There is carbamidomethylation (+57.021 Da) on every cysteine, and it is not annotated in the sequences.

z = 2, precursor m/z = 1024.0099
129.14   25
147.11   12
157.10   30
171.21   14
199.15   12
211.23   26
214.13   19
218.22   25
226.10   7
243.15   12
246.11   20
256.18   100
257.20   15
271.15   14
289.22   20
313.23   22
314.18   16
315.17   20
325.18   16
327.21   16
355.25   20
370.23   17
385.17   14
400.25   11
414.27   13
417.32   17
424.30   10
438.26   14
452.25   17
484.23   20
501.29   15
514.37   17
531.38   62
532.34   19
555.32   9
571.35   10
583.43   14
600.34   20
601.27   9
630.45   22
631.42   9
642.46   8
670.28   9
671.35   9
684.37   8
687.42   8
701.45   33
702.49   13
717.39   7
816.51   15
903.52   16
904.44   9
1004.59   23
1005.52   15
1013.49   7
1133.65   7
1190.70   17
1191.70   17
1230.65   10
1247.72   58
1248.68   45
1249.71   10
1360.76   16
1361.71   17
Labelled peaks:
y1 147.11
y2 218.22
y3 289.22
y4 417.32
y5 531.38
y6 630.45
y7 701.45
y8 816.51
y9 903.52
y10 1004.59
y11 1133.65
y12 1190.70
y13 1247.72
y14 1360.76
b2 157.10
b3 256.18
b4 355.25
b6 600.34
b7 687.42
y3-18 271.15
y4-17 400.25
y7-17 684.37
y13-17 1230.65
b5-17 452.25
b6-17 583.43
a4 327.21
a2 or y1-18 129.14
y5 M+1 532.34
b6 M+1 601.27
y6 M+1 631.42
y7 M+1 702.49
y9 M+1 904.44
y10 M+1 1005.52
y13 M+1 1248.68
y14 M+1 1361.71
Best match: GVVVNMSLGGETSDAVNQAAK [high, 99%]
Modifications: none; Monoisotopic mass: 2046.0052 Da; Mass error: +0.0 ppm; Matched intensity: 65%; Bond coverage: 18 of 20; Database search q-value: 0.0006; From protein: Cuticle-degrading protease (FOXG_12263, A0A0J9VNU2); Residues: 237-257; Species: Fusarium oxysporum

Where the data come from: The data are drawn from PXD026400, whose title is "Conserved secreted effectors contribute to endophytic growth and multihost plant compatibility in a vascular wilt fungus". Species of origin: Fusarium oxysporum f. sp. lycopersici 4287. Conditions of this sample: strain: 4287; extract: secreted proteins, 3 kDa cutoff concentrate, in-gel trypsin digest. Digestion protease: trypsin. Spectrometer: LTQ Orbitrap Elite. Fragment masses are of low resolution, good to about 0.5 m/z.